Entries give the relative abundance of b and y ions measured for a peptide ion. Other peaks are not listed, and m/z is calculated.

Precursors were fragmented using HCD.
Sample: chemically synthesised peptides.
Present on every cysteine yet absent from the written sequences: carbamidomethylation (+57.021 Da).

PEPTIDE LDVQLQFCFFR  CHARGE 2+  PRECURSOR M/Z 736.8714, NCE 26
175.119 ... 9 <y1>
322.187 ... 5 <y2>
328.187 ... 7 <b3>
456.245 ... 17 <b4>
469.256 ... 7 <y3>
509.252 ... 7 <y7²⁺>
629.286 ... 25 <y4>
776.355 ... 82 <y5>
904.413 ... 100 <y6>
1017.497 ... 82 <y7>

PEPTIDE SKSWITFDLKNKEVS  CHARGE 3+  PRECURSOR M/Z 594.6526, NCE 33
106.050 ... 26 <y1>
205.118 ... 36 <y2>
216.134 ... 100 <b2>
245.126 ... 3 <b4²⁺>
303.166 ... 28 <b3>
352.192 ... 6 <b6²⁺>
352.701 ... 13 <y6²⁺>
409.243 ... 44 <y7²⁺>
462.256 ... 14 <y4>
466.756 ... 4 <y8²⁺>
489.246 ... 29 <b4>
540.290 ... 14 <y9²⁺>
576.299 ... 28 <y5>
590.814 ... 25 <y10²⁺>
602.330 ... 21 <b5>
647.356 ... 24 <y11²⁺>
660.851 ... 3 <b11²⁺>
703.377 ... 13 <b6>
704.394 ... 33 <y6>
724.898 ... 5 <b12²⁺>
740.396 ... 11 <y12²⁺>
783.912 ... 34 <y13²⁺>
789.420 ... 13 <b13²⁺>
817.478 ... 16 <y7>
838.954 ... 4 <b14²⁺>
850.446 ... 5 <b7>
932.505 ... 22 <y8>
965.473 ... 19 <b8>
1078.557 ... 3 <b9>
1079.573 ... 16 <y9>
1180.621 ... 32 <y10>
1293.705 ... 10 <y11>

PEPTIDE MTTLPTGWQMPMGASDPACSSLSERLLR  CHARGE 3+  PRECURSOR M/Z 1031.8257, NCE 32
175.119 ... 17 <y1>
233.095 ... 15 <b2>
279.198 ... 1 <y4²⁺>
288.203 ... 2 <y2>
334.143 ... 22 <b3>
401.287 ... 3 <y3>
447.227 ... 3 <b4>
530.809 ... 1 <y9²⁺>
557.388 ... 6 <y4>
694.869 ... 100 <y12²⁺>
795.899 ... 2 <y14²⁺>
831.417 ... 2 <y15²⁺>
859.928 ... 4 <y16²⁺>
925.448 ... 1 <y17²⁺>
973.975 ... 42 <y18²⁺>
1016.487 ... 2 <b9>
1039.495 ... 14 <y19²⁺>
1103.524 ... 6 <y20²⁺>
1225.075 ... 5 <y22²⁺>
1275.599 ... 4 <y23²⁺>
1324.125 ... 30 <y24²⁺>
1388.731 ... 31 <y12>

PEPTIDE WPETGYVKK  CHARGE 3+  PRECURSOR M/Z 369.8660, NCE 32
147.113 ... 72 <y1>
187.642 ... 6 <y3²⁺>
269.173 ... 8 <y4²⁺>
275.208 ... 100 <y2>
284.139 ... 5 <b2>
297.684 ... 6 <y5²⁺>
348.208 ... 7 <y6²⁺>
374.276 ... 51 <y3>
412.729 ... 1 <y7²⁺>
413.182 ... 2 <b3>
461.256 ... 17 <y8²⁺>
514.230 ... 2 <b4>
537.340 ... 17 <y4>
571.251 ... 1 <b5>
594.361 ... 33 <y5>
695.409 ... 50 <y6>
824.451 ... 34 <y7>